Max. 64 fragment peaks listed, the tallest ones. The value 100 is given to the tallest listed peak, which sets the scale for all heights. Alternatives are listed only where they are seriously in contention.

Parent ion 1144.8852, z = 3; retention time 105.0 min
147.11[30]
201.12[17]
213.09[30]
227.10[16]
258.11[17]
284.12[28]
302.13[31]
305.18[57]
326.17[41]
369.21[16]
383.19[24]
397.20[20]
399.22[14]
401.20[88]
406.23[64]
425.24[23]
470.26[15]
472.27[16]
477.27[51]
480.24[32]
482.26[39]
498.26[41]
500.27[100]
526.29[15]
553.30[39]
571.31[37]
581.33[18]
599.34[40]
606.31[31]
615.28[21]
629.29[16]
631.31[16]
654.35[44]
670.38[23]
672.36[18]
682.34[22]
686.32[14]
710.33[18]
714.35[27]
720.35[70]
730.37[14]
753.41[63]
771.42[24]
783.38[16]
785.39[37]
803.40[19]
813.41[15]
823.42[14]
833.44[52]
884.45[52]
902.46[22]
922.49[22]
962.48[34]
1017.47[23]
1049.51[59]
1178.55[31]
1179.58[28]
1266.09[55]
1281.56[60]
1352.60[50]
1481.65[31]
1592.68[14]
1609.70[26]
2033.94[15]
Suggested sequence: VTEAVVATMPEGLTPDLVQEACESELNEATGTK
Conf.: 99%
Modified residues: none | Precursor error: +0.4 ppm | Matched intensity: 79% | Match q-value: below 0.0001 | Protein match: Reticulon-4 (Rtn4, Q99P72) | Protein positions: 516-548 | Taxon: Mus musculus | Observed mass: 3431.634 Da | Order not fixed by the main ion series: V1-T2, E3-A4, P10-T14, P15-V18, G31-T32
Assignments:
ion	m/z
y1+	147.11
b2+	201.12
internal PD	213.09
internal PE	227.10
internal QE	258.11
internal PEG	284.12
internal TEA	302.13
y3+	305.18
internal PDL	326.17
internal GLTP	369.21
b4-H2O+	383.19
internal EAVV	399.22
b4+	401.20
y4+	406.23
internal PDLV	425.24
internal LVQE	470.26
a5+	472.27
y5+	477.27
b5-H2O+	482.26
internal PEGLT	498.26
b5+	500.27
internal PDLVQ	553.30
b6-H2O+	581.33
b6+	599.34
y6+	606.31
b7+	670.38
internal PDLVQE	682.34
y7+	720.35
b8-H2O+	753.41
b8+	771.42
y8+	833.44
b9-H2O+	884.45
b9+	902.46
y9+	962.48
y19++	1017.47
y10+	1049.51
y11+	1178.55
y24++	1266.09
y12+	1281.56
y13+	1352.60
y14+	1481.65
y15-NH3+	1592.68
y15+	1609.70
y19+	2033.94

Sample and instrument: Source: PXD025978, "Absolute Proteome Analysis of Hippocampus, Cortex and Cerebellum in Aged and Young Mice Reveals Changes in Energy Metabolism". Sampled organism(s): Mus musculus. Sample details: strain: C57BL/10J; extract: SDS lysate, MED FASP LysC and trypsin digest. Proteins were digested with trypsin. Instrument: Q Exactive HF, HCD.